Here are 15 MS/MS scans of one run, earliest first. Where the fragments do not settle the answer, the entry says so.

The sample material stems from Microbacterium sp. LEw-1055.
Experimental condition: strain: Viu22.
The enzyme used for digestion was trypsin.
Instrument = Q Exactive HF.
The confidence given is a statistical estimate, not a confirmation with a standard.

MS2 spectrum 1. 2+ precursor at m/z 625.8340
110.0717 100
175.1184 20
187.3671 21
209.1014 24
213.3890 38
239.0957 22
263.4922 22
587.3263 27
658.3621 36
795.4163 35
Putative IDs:
1. EVAGVHALGGGGAR - highly likely, 90%
Modified residues: none
Formula: C52H87N19O17
Bond coverage: 4 of 13
Annotated peaks: 110.0717 -> imm. H | 175.1184 -> y1 | 209.1014 -> internal HA | 587.3263 -> y7 | 658.3621 -> y8 | 795.4163 -> y9

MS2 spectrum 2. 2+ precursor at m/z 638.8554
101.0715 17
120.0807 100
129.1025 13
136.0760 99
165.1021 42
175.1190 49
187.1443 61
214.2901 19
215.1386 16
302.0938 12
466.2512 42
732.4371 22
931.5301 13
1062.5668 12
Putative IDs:
1. TLMAQSAGTLKR - highly likely, 90%
Modified residues: none
Formula: C53H97N17O17S
Bond coverage: 4 of 11
Annotated peaks: 101.0715 -> imm. Q | 175.1190 -> y1 | 187.1443 -> a2 | 215.1386 -> b2 | 732.4371 -> y7 | 931.5301 -> y9 | 1062.5668 -> y10

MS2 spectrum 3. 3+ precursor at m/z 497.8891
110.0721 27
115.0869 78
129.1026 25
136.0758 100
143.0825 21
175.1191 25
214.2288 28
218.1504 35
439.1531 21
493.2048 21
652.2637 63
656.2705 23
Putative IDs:
1. ADHDVNLAYC(+57.02)DAK - highly likely, 90%
Modified residues: carbamidomethylation on C10
Formula: C62H94N18O23S
Bond coverage: 5 of 12
Annotated peaks: 110.0721 -> imm. H | 129.1026 -> y1-H2O | 136.0758 -> imm. Y | 218.1504 -> y2 | 439.1531 -> b4 | 493.2048 -> y4 | 652.2637 -> b6 | 656.2705 -> y5

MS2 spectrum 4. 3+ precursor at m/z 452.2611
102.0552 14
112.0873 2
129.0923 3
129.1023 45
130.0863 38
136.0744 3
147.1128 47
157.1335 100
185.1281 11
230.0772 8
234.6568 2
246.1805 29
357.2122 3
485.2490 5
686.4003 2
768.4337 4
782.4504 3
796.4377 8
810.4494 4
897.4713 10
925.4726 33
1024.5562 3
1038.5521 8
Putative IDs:
1. ALDNVRPTLEVK - highly likely, 90%
Modified residues: none
Formula: C59H103N17O19
Bond coverage: 4 of 11
Annotated peaks: 102.0552 -> imm. E | 112.0873 -> imm. R-NH3 | 129.1023 -> y1-H2O | 130.0863 -> y1-NH3 | 147.1128 -> y1 | 157.1335 -> a2 | 185.1281 -> b2 | 230.0772 -> internal DN | 246.1805 -> y2 | 357.2122 -> y3-H2O | 485.2490 -> internal DNVR | 686.4003 -> y6

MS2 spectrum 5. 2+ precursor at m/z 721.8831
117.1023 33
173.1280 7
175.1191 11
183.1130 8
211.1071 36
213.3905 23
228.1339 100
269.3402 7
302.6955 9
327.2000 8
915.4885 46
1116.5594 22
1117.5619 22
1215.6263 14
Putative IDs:
1. VQVSNPTDTVNIR - highly likely, 90%
Modified residues: none
Formula: C60H103N19O22
Bond coverage: 4 of 12
Annotated peaks: 175.1191 -> y1 | 211.1071 -> b2-NH3 | 228.1339 -> b2 | 327.2000 -> b3 | 915.4885 -> y8 | 1116.5594 -> y10 | 1117.5619 -> y10 M+1 | 1215.6263 -> y11

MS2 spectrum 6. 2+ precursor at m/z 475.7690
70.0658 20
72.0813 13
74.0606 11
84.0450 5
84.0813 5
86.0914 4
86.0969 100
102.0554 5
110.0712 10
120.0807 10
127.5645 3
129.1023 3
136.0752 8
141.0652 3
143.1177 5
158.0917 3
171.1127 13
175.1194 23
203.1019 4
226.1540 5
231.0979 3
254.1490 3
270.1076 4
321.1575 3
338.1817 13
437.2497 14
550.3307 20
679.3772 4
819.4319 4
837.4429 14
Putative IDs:
1. LGTELVYR - highly likely, 95%
2. IGTEIVYR - less likely, 5%
Modified residues: none
Formula: C43H71N11O13
Bond coverage: 7 of 7
Annotated peaks for the leading candidate: 72.0813 -> imm. V | 74.0606 -> imm. T | 84.0450 -> imm. E-H2O | 86.0969 -> imm. L/I | 102.0554 -> imm. E | 136.0752 -> imm. Y | 143.1177 -> a2 | 158.0917 -> y1-NH3 | 171.1127 -> b2 | 175.1194 -> y1 | 203.1019 -> internal TE-CO | 231.0979 -> internal TE | 254.1490 -> b3-H2O | 321.1575 -> y2-NH3 | 338.1817 -> y2 | 437.2497 -> y3 | 550.3307 -> y4 | 679.3772 -> y5 | 819.4319 -> y7-H2O | 837.4429 -> y7

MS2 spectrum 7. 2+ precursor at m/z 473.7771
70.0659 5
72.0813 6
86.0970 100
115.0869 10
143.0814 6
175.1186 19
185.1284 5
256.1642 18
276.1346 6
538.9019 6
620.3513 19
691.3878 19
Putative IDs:
1. AALAGFAVAR - highly likely, 90%
Modified residues: none
Formula: C43H71N13O11
Bond coverage: 4 of 9
Annotated peaks: 72.0813 -> imm. V | 86.0970 -> imm. L/I | 115.0869 -> a2 | 143.0814 -> b2 | 175.1186 -> y1 | 185.1284 -> internal AL | 256.1642 -> b3 | 276.1346 -> internal AGF | 620.3513 -> y6 | 691.3878 -> y7

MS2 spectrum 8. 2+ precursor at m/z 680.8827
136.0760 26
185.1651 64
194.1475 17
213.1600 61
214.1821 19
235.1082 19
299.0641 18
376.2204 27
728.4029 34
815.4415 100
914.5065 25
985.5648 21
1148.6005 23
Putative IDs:
1. VIYAVSGSAPLGAR - highly likely, 90%
Modified residues: none
Formula: C61H101N17O18
Bond coverage: 5 of 13
Annotated peaks: 136.0760 -> imm. Y | 185.1651 -> a2 | 213.1600 -> b2 | 235.1082 -> internal YA | 376.2204 -> b3 | 728.4029 -> y8 | 815.4415 -> y9 | 914.5065 -> y10 | 1148.6005 -> y12

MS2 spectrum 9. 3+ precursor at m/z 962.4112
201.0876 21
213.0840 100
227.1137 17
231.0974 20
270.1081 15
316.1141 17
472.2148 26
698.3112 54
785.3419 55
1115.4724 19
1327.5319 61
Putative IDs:
1. GLTEETEAAAEDAQAAPDGSADSPEGSTHA - about even, 60%
Annotated peaks: 201.0876 -> internal EA | 227.1137 -> y2 | 231.0974 -> internal TE | 270.1081 -> internal PDG | 316.1141 -> internal AED | 472.2148 -> y5 | 698.3112 -> y7 | 785.3419 -> y8 | 1327.5319 -> y14

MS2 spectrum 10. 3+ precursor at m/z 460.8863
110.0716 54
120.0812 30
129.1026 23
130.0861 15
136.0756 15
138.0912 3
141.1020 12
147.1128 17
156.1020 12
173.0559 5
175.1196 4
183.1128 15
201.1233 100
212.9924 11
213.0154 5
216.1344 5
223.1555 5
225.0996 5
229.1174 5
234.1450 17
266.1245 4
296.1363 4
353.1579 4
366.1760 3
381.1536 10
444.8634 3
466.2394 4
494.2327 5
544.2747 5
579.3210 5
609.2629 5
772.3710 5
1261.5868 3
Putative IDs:
1. DLDGAHIDYFSK - highly likely, 90%
Modified residues: none
Formula: C62H89N15O21
Bond coverage: 5 of 11
Annotated peaks: 110.0716 -> imm. H | 120.0812 -> imm. F | 129.1026 -> y1-H2O | 130.0861 -> y1-NH3 | 136.0756 -> imm. Y | 147.1128 -> y1 | 173.0559 -> internal DG | 201.1233 -> a2 | 216.1344 -> y2-H2O | 229.1174 -> b2 | 234.1450 -> y2 | 266.1245 -> internal GAH | 366.1760 -> internal HID | 381.1536 -> internal DGAH | 544.2747 -> y4 | 609.2629 -> b6

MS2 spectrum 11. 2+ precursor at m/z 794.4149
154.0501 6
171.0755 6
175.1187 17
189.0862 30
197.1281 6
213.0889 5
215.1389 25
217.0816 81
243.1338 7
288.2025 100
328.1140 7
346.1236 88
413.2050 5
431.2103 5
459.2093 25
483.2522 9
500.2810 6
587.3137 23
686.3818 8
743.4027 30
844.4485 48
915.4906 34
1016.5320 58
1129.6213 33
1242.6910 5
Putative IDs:
1. SEEILTATGVSPDLR - almost certain, 99%
Modified residues: none
Formula: C67H114N18O26
Bond coverage: 12 of 14
Annotated peaks: 175.1187 -> y1 | 189.0862 -> a2 | 197.1281 -> internal LT-H2O | 215.1389 -> internal LT | 217.0816 -> b2 | 243.1338 -> internal EI | 288.2025 -> y2 | 328.1140 -> b3-H2O | 346.1236 -> b3 | 413.2050 -> internal SPDL | 431.2103 -> a4 | 459.2093 -> b4 | 483.2522 -> y4-NH3 | 500.2810 -> y4 | 587.3137 -> y5 | 686.3818 -> y6 | 743.4027 -> y7 | 844.4485 -> y8 | 915.4906 -> y9 | 1016.5320 -> y10 | 1129.6213 -> y11

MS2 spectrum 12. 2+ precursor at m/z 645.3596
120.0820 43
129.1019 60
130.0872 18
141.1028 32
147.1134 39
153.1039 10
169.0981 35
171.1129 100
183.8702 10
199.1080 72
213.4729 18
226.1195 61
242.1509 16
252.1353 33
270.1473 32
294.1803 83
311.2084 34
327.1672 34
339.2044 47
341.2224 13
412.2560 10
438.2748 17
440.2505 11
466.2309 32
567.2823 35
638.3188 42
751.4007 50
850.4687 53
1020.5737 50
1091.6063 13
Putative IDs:
1. TPAGLVLATGDFK - almost certain, 99%
Modified residues: none
Formula: C59H96N14O18
Bond coverage: 10 of 12
Annotated peaks: 120.0820 -> imm. F | 129.1019 -> y1-H2O | 130.0872 -> y1-NH3 | 141.1028 -> internal PA-CO | 147.1134 -> y1 | 169.0981 -> internal PA | 171.1129 -> a2 | 199.1080 -> b2 | 226.1195 -> internal PAG | 242.1509 -> a3 | 252.1353 -> b3-H2O | 270.1473 -> b3 | 294.1803 -> y2 | 327.1672 -> b4 | 339.2044 -> internal PAGL | 412.2560 -> a5 | 438.2748 -> internal PAGLV | 440.2505 -> b5 | 466.2309 -> y4 | 567.2823 -> y5 | 638.3188 -> y6 | 751.4007 -> y7 | 850.4687 -> y8 | 1020.5737 -> y10 | 1091.6063 -> y11

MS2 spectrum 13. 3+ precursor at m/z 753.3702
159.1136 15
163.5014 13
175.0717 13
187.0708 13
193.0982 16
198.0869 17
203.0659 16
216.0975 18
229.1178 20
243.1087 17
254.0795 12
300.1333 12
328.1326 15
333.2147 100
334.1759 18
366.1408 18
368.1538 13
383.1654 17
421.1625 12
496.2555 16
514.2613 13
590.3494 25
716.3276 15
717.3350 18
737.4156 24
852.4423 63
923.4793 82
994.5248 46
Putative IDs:
1. GGQGTIGYIDSSQAADFSAVSVK - highly likely, 90%
Modified residues: none
Formula: C97H152N26O36
Bond coverage: 9 of 22
Annotated peaks: 175.0717 -> internal SS | 187.0708 -> internal AD | 198.0869 -> internal SQ-H2O | 203.0659 -> internal DS | 216.0975 -> internal SQ | 229.1178 -> internal ID | 243.1087 -> b3 | 300.1333 -> b4 | 333.2147 -> y3 | 334.1759 -> internal IGY | 383.1654 -> b5-H2O | 496.2555 -> b6-H2O | 514.2613 -> b6 | 590.3494 -> y6 | 716.3276 -> b8-H2O | 737.4156 -> y7 | 852.4423 -> y8 | 923.4793 -> y9 | 994.5248 -> y10

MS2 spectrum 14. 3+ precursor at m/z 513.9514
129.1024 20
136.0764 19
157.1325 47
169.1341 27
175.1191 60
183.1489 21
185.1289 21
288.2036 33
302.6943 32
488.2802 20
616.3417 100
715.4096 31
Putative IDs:
1. ALEDLSPVVGAAEIR - highly likely, 90%
Modified residues: none
Formula: C67H114N18O23
Bond coverage: 6 of 14
Annotated peaks: 157.1325 -> a2 | 175.1191 -> y1 | 185.1289 -> b2 | 288.2036 -> y2 | 488.2802 -> y4 | 616.3417 -> y6 | 715.4096 -> y7

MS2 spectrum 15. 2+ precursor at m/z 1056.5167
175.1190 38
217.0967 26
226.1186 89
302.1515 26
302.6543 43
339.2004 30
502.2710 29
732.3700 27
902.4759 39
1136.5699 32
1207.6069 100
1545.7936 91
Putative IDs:
1. ATFC(+57.02)SPQIASFGLTEQQAR - highly likely, 90%
Modified residues: carbamidomethylation on C4
Formula: C91H142N26O30S
Bond coverage: 7 of 18
Annotated peaks: 175.1190 -> y1 | 226.1186 -> internal PQ | 302.1515 -> b3-H2O | 339.2004 -> internal PQI | 502.2710 -> y4 | 732.3700 -> y6 | 902.4759 -> y8 | 1136.5699 -> y10 | 1207.6069 -> y11 | 1545.7936 -> y14